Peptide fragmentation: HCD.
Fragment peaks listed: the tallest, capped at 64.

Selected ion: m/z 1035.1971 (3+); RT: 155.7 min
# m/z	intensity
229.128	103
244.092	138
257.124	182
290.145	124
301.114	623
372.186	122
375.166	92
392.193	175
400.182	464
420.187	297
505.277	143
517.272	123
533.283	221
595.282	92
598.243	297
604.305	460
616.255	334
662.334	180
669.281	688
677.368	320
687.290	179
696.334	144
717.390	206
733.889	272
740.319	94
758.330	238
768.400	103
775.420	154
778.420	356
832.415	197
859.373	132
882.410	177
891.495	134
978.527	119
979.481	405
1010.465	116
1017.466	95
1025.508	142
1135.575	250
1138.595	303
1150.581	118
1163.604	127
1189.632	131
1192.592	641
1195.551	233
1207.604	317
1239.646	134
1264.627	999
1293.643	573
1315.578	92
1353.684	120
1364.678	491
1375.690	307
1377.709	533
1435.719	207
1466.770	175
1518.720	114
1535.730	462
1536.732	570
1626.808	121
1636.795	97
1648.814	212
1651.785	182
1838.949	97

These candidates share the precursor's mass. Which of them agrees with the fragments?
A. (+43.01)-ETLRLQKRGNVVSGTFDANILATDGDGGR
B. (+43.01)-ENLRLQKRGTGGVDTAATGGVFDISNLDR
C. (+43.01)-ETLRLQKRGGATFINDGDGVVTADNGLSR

Best fit: B

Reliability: very strong, 99%
Annotation: 290.145 y2, 517.272 y4, 604.305 y5, 717.390 y6, 832.415 y7, 979.481 y8, 1135.575 y10, 1192.592 y11, 1293.643 y12, 1364.678 y13, 1435.719 y14, 1651.785 y16, 400.182 b3, 677.368 b12^2+, 775.420 b14-H2O^2+, 372.186 a3
Probably co-isolated: AAAYNLVQHGITNLC(+57.02)VIGGDGSLTGANIFR/3 at m/z 1034.86, with 778.420 y7, 1025.508 b10, 1138.595 b11, 1150.581 y11, 1207.604 y12, 1239.646 b12, 1264.627 y13, 1353.684 b13, 1377.709 y14, 1466.770 b14, 1626.808 b15, 1838.949 b17